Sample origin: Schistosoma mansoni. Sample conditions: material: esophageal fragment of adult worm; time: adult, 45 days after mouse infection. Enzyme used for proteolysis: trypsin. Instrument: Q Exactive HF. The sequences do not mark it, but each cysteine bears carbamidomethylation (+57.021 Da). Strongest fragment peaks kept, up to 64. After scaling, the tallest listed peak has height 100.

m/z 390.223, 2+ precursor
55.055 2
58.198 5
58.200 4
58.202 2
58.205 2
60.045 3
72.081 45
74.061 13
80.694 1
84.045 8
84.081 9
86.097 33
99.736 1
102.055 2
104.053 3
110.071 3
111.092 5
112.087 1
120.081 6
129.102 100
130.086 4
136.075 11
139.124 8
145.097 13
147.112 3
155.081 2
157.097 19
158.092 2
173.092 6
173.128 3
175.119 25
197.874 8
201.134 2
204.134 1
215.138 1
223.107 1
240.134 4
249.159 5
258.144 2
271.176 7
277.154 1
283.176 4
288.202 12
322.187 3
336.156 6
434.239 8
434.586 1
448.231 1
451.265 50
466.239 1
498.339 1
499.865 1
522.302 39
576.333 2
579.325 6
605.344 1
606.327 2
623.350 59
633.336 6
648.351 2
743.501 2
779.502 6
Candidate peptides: {"GVTAYLR": "98%"}
Modified residues: none
Molecular formula: C35H58N10O10
Monoisotopic mass: 778.4337 Da
Explained intensity: 79%
Backbone bonds with an ion: 5 of 6
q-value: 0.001
Precursor neutral mass: 778.431 Da
Marked peaks:
m/z 72.081: immonium V
m/z 74.061: immonium T
m/z 86.097: immonium L/I
m/z 112.087: immonium R-NH3
m/z 129.102: a2+
m/z 136.075: immonium Y
m/z 145.097: internal-TA-CO
m/z 155.081: internal-TA-H2O
m/z 157.097: b2+
m/z 158.092: y1-NH3+
m/z 173.092: internal-TA
m/z 175.119: y1+
m/z 240.134: b3-H2O+
m/z 249.159: internal-YL-CO
m/z 258.144: b3+
m/z 271.176: y2-NH3+
m/z 277.154: internal-YL
m/z 288.202: y2+
m/z 336.156: internal-TAY
m/z 434.239: y3-NH3+
m/z 451.265: y3+
m/z 522.302: y4+
m/z 605.344: y5-H2O+
m/z 606.327: y5-NH3+
m/z 623.350: y5+